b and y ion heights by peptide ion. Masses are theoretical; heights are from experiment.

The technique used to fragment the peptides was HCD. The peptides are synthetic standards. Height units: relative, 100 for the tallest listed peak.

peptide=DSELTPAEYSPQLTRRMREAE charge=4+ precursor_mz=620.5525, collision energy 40
148.06	56	y1
203.07	37	b2
332.11	44	b3
445.19	6	b4
504.24	8	y4
546.28	13	y13³⁺
589.29	14	y14³⁺
612.97	19	y15³⁺
635.28	8	y5
645.32	100	y16³⁺
679.01	15	y17³⁺
693.87	31	y11²⁺
737.38	31	y12²⁺
818.91	79	y13²⁺
883.44	53	y14²⁺
918.95	83	y15²⁺
967.48	31	y16²⁺

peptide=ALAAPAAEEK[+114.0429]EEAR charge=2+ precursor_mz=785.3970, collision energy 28
175.12	3	y1
185.13	14	b2
246.16	6	y2
256.17	54	b3
327.20	15	b4
375.20	3	y3
424.26	2	b5
495.29	2	b6
504.24	2	y4
538.25	1	y8²⁺
566.33	2	b7
573.77	1	y9²⁺
622.30	86	y10²⁺
657.82	23	y11²⁺
693.34	8	y12²⁺
695.37	1	b8
746.38	5	y5
749.88	2	y13²⁺
875.42	6	y6
1004.46	12	y7
1075.50	14	y8
1146.54	10	y9
1243.59	100	y10
1314.63	7	y11
1324.64	2	b12
1385.67	7	y12

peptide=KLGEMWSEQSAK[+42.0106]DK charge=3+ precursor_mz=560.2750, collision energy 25
147.11	6	y1
262.14	14	y2
295.66	4	y5²⁺
359.69	17	y6²⁺
373.19	12	b6²⁺
416.70	4	b7²⁺
428.25	14	b4
432.25	16	y3
467.73	6	y8²⁺
481.23	4	b8²⁺
503.28	32	y4
545.26	4	b9²⁺
559.29	39	b5
588.77	4	b10²⁺
590.31	100	y5
718.37	62	y6
745.37	49	b6
766.86	5	b13²⁺
832.40	36	b7
847.42	14	y7
934.45	17	y8
961.44	25	b8

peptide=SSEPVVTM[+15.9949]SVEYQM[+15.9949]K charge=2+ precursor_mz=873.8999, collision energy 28
147.11	4	y1
175.07	5	b2
294.15	13	y2
304.11	6	b3
401.17	9	b4
422.21	9	y3
500.24	19	b5
524.23	2	y8²⁺
574.75	3	y9²⁺
585.27	22	y4
599.30	13	b6
624.29	5	y10²⁺
700.35	4	b7
714.31	22	y5
722.35	100	y12²⁺
786.87	2	y13²⁺
813.38	8	y6
830.38	2	y14²⁺
847.39	2	b8
900.41	21	y7
1047.45	18	y8
1148.50	62	y9
1247.56	37	y10
1346.63	5	y11
1443.69	16	y12

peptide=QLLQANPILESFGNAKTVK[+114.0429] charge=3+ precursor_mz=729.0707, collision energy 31
242.15	55	b2
261.16	93	y1
355.23	26	b3
360.22	17	y2
387.73	2	y6²⁺
461.27	21	y3
483.29	10	b4
489.77	6	y8²⁺
533.29	9	y9²⁺
554.33	10	b5
589.37	26	y4
654.35	9	y11²⁺
660.40	24	y5
668.37	100	b6
759.42	34	y13²⁺
765.43	12	b7
774.45	23	y6
816.44	9	y14²⁺
831.47	99	y7
851.96	7	y15²⁺
878.51	37	b8
915.99	72	y16²⁺
972.53	42	y17²⁺
978.54	40	y8
991.59	8	b9
1065.57	46	y9
1194.61	40	y10
1207.67	3	b11
1307.70	33	y11
1517.83	6	y13

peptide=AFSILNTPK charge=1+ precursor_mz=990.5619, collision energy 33
147.11	12	y1
219.11	30	b2
244.17	98	y2
306.14	100	b3
345.21	60	y3
419.23	60	b4
459.26	58	y4
532.31	25	b5
572.34	60	y5
646.36	12	b6
685.42	16	y6
747.40	37	b7
772.46	16	y7
919.52	2	y8

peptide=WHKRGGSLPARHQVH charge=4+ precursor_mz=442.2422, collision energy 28
156.08	68	y1
255.15	5	y2
324.15	18	b2
405.21	14	b7²⁺
422.73	9	y7²⁺
438.91	9	y12³⁺
461.75	5	b8²⁺
481.61	73	y13³⁺
504.61	36	b13³⁺
527.29	100	y14³⁺
537.63	23	b14³⁺
756.41	9	b13²⁺

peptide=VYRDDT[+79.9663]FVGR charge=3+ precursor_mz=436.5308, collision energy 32
166.11	2	y3²⁺
175.12	39	y1
232.14	82	y2
263.14	3	b2
325.15	5	b5²⁺
331.21	100	y3
478.28	31	y4
523.23	3	y8²⁺
534.27	5	b4
604.76	10	y9²⁺
649.29	26	b5

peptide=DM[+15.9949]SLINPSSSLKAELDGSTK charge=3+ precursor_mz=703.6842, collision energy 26
147.11	3	y1
248.16	1	y2
263.07	42	b2
350.10	20	b3
392.21	9	y4
463.19	14	b4
474.75	1	y9²⁺
507.24	2	y5
576.27	6	b5
620.33	1	y6
661.84	3	y13²⁺
690.31	1	b6
710.37	57	y14²⁺
749.37	3	y7
767.39	77	y15²⁺
820.40	7	y8
823.93	90	y16²⁺
880.48	31	y17²⁺
923.99	100	y18²⁺
948.50	5	y9
1148.62	1	y11
1419.73	5	y14